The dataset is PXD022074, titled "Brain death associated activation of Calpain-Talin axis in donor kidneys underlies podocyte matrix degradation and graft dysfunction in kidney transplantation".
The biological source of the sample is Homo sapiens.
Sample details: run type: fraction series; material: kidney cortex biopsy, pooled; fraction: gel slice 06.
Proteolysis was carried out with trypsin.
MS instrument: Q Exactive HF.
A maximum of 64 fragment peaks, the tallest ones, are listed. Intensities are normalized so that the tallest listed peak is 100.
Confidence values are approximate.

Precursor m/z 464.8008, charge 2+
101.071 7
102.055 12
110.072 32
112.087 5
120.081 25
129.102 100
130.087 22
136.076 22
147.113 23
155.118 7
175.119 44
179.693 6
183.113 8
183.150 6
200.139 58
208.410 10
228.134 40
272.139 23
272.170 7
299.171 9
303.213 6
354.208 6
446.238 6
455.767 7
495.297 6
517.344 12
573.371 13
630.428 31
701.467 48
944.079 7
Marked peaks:
ion	m/z
R-NH3 immonium	112.087
y1-H2O	129.102
y1-NH3	130.087
y1	147.113
a2	200.139
b2	228.134
b3	299.171
y2	303.213
b5-H2O	495.297
y4	517.344
y5	630.428
y6	701.467
Candidate: NLAITLRK
Posterior probability: 99%
Theoretical neutral mass: 927.5866 Da | Share of listed intensity explained: 59% | Cleavages seen: 5 of 7 | Precursor neutral mass: 927.587 Da